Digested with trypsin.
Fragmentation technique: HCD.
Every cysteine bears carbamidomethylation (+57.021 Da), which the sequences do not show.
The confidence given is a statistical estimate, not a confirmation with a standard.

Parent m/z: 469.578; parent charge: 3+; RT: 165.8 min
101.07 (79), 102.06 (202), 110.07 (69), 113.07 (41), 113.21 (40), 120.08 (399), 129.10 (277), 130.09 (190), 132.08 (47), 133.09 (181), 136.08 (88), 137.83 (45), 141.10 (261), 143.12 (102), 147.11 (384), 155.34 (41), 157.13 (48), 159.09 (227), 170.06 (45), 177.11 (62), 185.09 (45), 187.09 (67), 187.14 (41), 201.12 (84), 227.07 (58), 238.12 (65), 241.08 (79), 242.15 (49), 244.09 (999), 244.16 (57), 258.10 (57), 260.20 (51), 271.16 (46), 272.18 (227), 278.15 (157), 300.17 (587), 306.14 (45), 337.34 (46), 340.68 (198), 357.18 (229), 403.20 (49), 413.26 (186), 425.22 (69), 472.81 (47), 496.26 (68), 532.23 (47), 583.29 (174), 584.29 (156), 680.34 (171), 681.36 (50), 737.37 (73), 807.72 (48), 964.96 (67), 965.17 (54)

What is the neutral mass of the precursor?
It is 1405.712 Da, since (m/z − 1.00728) × 3 gives that value.

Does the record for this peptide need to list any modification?
Negative.

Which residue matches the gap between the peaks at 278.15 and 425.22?
The distance between the peaks is 147.07, which fits the residue mass of phenylalanine (F), 147.07.

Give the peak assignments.
147.11 (y1); 278.15 (y2); 425.22 (y3); 496.26 (y4); 583.29 (y5); 680.34 (y6); 340.68 (y6 2+); 300.17 (b2); 413.26 (b3); 129.10 (y1-H2O); 130.09 (y1-NH3); 272.18 (a2); 185.09 (internal PS); 242.15 (internal IQ); 306.14 (internal SAF); 101.07 (Imm-Q); 102.06 (Imm-E); 120.08 (Imm-F); 159.09 (Imm-W)

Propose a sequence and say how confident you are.
LWIQEGPSAFMK
Assignment confidence: 0.99

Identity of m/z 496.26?
m/z 496.26: y4, the last 4 residues (AFMK), charge 1+.

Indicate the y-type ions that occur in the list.
y1, y2, y3, y4, y5 and y6.

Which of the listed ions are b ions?
b2 and b3.